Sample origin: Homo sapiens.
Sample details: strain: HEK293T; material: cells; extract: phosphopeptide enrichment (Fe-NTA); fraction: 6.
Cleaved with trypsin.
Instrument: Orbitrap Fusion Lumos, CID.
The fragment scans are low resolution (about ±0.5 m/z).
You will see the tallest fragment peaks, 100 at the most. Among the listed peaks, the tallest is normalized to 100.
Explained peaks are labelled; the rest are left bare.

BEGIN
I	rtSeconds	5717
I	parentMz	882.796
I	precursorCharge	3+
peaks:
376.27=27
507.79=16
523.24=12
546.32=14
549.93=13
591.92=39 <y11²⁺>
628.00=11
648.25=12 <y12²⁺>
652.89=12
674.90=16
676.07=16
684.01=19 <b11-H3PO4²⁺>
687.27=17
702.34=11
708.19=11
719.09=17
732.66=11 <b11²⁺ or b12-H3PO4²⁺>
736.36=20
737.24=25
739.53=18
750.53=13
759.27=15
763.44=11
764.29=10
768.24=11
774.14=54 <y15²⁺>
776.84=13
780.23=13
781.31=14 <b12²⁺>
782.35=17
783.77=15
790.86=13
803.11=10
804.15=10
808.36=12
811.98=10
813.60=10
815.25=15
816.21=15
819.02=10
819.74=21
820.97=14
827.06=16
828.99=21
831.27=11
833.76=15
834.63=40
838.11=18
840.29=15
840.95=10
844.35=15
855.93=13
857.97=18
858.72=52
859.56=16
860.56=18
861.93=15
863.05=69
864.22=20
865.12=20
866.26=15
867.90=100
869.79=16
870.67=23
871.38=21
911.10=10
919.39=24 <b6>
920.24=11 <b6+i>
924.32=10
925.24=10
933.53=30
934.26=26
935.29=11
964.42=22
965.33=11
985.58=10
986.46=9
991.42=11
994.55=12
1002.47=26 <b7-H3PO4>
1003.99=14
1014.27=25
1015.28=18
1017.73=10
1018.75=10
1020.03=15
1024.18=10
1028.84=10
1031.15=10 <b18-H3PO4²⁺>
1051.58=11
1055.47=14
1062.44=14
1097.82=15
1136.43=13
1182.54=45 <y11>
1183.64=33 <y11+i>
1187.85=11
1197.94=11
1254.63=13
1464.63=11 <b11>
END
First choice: [+229.1629]-TDTMIQT[+79.9663]PGPLPAPQLTSTVLR, 70% / [+229.1629]-TDT[+79.9663]MIQTPGPLPAPQLTSTVLR, 15%
The doubt is over which residue is modified.
Protein's organism: Homo sapiens